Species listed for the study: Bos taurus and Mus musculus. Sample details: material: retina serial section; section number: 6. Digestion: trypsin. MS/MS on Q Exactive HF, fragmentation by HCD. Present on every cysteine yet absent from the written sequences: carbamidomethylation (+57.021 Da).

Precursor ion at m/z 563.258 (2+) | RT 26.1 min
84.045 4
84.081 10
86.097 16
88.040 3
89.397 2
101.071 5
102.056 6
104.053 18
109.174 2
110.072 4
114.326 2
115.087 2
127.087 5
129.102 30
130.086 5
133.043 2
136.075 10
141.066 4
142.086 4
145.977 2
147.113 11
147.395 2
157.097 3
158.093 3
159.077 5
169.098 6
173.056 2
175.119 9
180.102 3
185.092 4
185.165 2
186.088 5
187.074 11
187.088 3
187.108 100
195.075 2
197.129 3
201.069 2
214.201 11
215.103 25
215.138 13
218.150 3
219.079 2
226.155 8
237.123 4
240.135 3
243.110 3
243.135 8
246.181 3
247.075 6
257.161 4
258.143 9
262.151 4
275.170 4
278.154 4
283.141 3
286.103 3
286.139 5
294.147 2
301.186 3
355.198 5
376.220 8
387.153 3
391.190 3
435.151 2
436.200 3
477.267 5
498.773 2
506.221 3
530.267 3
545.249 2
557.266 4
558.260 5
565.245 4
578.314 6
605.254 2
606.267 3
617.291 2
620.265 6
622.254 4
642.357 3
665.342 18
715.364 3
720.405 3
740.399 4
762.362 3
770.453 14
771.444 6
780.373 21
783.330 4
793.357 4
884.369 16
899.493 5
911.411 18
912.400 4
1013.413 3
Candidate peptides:
#1 DVMDSTTTQK 0.99
Modifications: none
Elemental formula: C44H76N12O20S
Calculated mass: 1124.5020 Da
Bond coverage: 8 of 9
Observed mass: 1124.501 Da
Order not fixed by the main ion series: D1-V2
Assignments:
mz,ion
84.045,Q-NH3 immonium
84.081,K-NH3 immonium
88.040,a1
101.071,Q immonium
104.053,M immonium
129.102,y1-H2O
130.086,y1-NH3
147.113,y1
187.108,a2
215.103,b2
257.161,y2-H2O
258.143,y2-NH3
275.170,y2
376.220,y3
435.151,internal MDST
477.267,y4
578.314,y5
665.342,y6
762.362,y7-H2O
780.373,y7
911.411,y8